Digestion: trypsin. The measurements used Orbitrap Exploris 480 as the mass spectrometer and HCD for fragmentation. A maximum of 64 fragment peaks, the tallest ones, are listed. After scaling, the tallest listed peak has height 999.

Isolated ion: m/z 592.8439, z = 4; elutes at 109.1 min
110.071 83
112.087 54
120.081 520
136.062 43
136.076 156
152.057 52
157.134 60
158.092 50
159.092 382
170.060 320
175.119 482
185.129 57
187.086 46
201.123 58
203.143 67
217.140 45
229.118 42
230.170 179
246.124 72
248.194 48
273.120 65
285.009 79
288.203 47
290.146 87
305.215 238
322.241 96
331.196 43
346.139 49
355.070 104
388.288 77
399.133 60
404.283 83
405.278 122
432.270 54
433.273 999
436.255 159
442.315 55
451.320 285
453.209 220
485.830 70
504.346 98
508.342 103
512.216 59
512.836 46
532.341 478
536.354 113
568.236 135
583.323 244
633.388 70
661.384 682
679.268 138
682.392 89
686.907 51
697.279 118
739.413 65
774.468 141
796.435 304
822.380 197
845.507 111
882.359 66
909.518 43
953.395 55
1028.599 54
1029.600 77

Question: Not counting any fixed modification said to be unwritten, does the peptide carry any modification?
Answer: Yes, the following: a TMTpro tag on the N-terminus, a TMTpro tag on K12 and a TMTpro tag on K13.

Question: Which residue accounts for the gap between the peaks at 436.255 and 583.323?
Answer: Observed difference: 147.068. Matching residue: phenylalanine (F). Residue mass: 147.068.

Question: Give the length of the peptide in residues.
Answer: 13 residues in total.

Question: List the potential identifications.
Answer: [TMTpro]-MFVGGLSWDTSK[TMTpro]K[TMTpro] (prob. 0.99)

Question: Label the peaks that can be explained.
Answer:
120.081	imm(F)
159.092	imm(W)
796.435	b5
451.320	y1
583.323	b2
305.215	whole tag
436.255	b1
536.354	y4++
682.392	b3
485.830	y3++
739.413	b4
442.315	y2++
686.907	y6++
909.518	b6